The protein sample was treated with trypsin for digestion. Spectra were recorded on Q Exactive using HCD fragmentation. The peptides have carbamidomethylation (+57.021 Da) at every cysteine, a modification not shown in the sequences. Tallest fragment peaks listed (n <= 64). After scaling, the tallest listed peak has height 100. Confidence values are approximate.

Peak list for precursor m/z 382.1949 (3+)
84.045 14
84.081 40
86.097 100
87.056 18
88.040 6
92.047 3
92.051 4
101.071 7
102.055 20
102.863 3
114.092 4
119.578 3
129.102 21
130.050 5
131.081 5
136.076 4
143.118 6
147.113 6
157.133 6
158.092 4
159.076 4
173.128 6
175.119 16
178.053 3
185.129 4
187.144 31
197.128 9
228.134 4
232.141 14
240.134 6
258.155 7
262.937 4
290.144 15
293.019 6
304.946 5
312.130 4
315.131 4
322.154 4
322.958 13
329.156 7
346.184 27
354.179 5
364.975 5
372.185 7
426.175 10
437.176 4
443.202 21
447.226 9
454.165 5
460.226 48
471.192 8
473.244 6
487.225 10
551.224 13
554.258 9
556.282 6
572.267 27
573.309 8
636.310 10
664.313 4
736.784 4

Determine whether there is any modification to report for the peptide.
Negative.

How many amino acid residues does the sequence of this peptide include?
The peptide has 10 residues.

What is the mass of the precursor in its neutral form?
1143.563 Da; that is (m/z − 1.00728) times 3.

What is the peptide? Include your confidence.
KQDAELNNGR, confident

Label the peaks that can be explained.
immonium L/I = 86.097; y4 = 460.226; immonium K-NH3 = 84.081; y3 = 346.184; b5 = 572.267; y4-NH3 = 443.202; immonium E = 102.055; immonium N = 87.056; y1 = 175.119; y2 = 232.141; immonium E-H2O = 84.045; b5-H2O = 554.258; y5 = 573.309; b3 = 372.185; immonium Q = 101.071; y3-NH3 = 329.156; y5-NH3 = 556.282; immonium D = 88.040; b2-NH3 = 240.134; b3-H2O = 354.179; y1-NH3 = 158.092; internal QDA = 315.131; internal LN = 228.134

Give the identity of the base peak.
m/z 86.097 is due to immonium L/I, that is, the immonium ion of leucine or isoleucine.

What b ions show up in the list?
b3 and b5.